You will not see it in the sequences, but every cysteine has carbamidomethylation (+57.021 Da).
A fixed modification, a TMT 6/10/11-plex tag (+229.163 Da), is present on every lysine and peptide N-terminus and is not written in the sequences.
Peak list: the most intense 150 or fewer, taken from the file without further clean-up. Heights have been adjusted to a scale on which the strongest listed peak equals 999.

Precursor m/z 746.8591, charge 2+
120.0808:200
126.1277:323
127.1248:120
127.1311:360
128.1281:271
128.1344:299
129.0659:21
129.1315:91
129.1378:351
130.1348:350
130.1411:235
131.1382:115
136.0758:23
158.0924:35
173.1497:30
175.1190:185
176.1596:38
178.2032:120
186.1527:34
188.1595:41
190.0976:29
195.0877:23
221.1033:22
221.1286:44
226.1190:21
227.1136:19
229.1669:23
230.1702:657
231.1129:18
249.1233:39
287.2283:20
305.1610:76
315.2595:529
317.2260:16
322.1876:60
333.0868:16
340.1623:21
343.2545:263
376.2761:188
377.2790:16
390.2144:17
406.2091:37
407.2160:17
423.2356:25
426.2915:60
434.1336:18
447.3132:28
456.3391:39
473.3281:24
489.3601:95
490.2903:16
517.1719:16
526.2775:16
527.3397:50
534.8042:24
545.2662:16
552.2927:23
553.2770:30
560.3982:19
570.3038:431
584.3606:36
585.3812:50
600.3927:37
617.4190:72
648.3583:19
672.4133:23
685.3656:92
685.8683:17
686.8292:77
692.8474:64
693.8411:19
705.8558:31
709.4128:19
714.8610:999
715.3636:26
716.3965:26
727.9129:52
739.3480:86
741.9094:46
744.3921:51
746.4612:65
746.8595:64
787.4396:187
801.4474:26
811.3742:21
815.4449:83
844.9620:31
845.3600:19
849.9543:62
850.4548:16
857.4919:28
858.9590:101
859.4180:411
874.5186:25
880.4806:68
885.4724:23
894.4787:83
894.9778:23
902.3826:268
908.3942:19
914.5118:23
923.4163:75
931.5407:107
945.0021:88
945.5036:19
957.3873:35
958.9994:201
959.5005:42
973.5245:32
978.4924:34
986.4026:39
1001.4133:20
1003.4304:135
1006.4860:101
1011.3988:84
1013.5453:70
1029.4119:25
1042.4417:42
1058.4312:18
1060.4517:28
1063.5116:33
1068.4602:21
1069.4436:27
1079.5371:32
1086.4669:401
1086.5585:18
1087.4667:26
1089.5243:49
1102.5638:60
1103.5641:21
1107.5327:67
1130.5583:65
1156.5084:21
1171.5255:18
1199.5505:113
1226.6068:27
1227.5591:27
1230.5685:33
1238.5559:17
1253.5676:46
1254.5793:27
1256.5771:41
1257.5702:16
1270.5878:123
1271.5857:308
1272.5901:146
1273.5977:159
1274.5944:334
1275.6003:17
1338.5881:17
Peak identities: imm F at 120.0808, tag reporter at 126.1277, tag reporter at 127.1248, tag reporter at 127.1311, tag reporter at 128.1281, tag reporter at 128.1344, tag reporter at 129.1315, tag reporter at 129.1378, tag reporter at 130.1348, tag reporter at 130.1411, tag reporter at 131.1382, y(1)-NH3 at 158.0924, y(1) at 175.1190, whole tag at 230.1702, y(2)-NH3 at 305.1610, a(1) at 315.2595, y(2) at 322.1876, GCD internal at 333.0868, b(1) at 343.2545, y(3)-NH3 at 406.2091, y(3)-NH3 iso1 at 407.2160, y(3) at 423.2356, b(2)-CH4SO at 426.2915, TGCD internal at 434.1336, b(2) at 490.2903, b(3)-CH4SO at 527.3397, y(4)-H2O at 552.2927, y(4)-NH3 at 553.2770, y(4) at 570.3038, b(4)-CH4SO at 584.3606, b(4) at 648.3583, precursor-CH4SO++ at 714.8610, precursor-CH4SO++ iso1 at 715.3636, b(5)-CH4SO at 744.3921, precursor++ at 746.8595, y(6) at 845.3600, b(6)-CH4SO at 859.4180, y(7) at 902.3826, b(6) at 923.4163, y(8)-NH3 at 986.4026, y(8) at 1003.4304, b(7)-CH4SO at 1006.4860, y(9)-CH4SO at 1086.4669, y(9)-CH4SO iso1 at 1087.4667, b(8)-CH4SO at 1107.5327, b(8) at 1171.5255
ID: LM[Oxidation]TGCDFTFR (50%); or IM[Oxidation]TGCDFTFR (50%)
The I/L forms fit the peaks equally well.
Apparently also in the isolation window: LLESDSRPQNLFSAEHGQEQLK (4+, m/z 746.90): y(1) at 376.2761, b(2) at 456.3391, y(2) at 489.3601, b(3) at 585.3812, y(3) at 617.4190, b(4) at 672.4133, y(4) at 746.4612, b(5) at 787.4396, y(5) at 874.5186, y(6) at 931.5407

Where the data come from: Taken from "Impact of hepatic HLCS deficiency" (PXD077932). Organism of origin: Mus musculus. The sample: run type: fraction series; material: liver; genotype: Hlcs floxed; time: 24 h fasted; tmt mix: eGFP-injected control and iCre-injected Hlcs liver knockout; fraction: 4. Enzyme: trypsin. MS/MS on Orbitrap Fusion Lumos, fragmentation by HCD.